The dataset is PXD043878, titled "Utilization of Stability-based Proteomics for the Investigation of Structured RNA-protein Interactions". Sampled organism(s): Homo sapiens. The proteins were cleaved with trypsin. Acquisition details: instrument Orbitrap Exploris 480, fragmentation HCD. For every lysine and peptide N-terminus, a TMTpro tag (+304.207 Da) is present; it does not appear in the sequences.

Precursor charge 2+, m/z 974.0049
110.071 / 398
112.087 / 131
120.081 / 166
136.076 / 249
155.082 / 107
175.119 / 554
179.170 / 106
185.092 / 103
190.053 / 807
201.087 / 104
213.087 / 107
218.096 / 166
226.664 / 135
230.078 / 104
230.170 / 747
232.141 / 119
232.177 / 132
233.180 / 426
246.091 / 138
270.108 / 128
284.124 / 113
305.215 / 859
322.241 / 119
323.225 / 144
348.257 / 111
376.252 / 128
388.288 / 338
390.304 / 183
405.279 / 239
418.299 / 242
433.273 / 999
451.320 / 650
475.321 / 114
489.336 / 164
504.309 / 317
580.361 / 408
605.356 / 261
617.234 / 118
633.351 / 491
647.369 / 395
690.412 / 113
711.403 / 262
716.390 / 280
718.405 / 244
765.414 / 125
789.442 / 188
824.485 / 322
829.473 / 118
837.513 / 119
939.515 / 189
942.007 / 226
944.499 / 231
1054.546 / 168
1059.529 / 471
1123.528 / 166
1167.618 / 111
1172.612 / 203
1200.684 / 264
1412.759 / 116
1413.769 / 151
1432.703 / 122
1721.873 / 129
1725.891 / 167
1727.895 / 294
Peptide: QAEM[+15.9949]LDDLMEK - 99%
Modifications: oxidation on M4
Calculated mass: 1945.9986 Da
Error: -1.7 ppm
Explained intensity: 44%
Backbone bonds with an ion: 10 of 10
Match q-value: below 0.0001
Source protein: Adenylate kinase 2, mitochondrial (AK2, P54819)
Protein positions: 107-117
Precursor neutral mass: 1945.995 Da
Residues whose order the peaks leave open: none
Annotation: 433.27 [b1]; 305.22 [whole tag]; 451.32 [y1]; 633.35 [b3]; 1059.53 [b7-CH4SO]; 580.36 [y2]; 824.49 [y4]; 504.31 [b2]; 716.39 [b4-CH4SO]; 711.40 [y3]; 605.36 [a3]; 405.28 [a1]; 944.50 [b6-CH4SO]; 942.01 [prec-CH4SO(2+)]; 1172.61 [b8-CH4SO]; 939.52 [y5]; 1054.55 [y6]; 1123.53 [b7]; 1432.70 [b10-CH4SO]; 829.47 [b5-CH4SO]; 1167.62 [y7]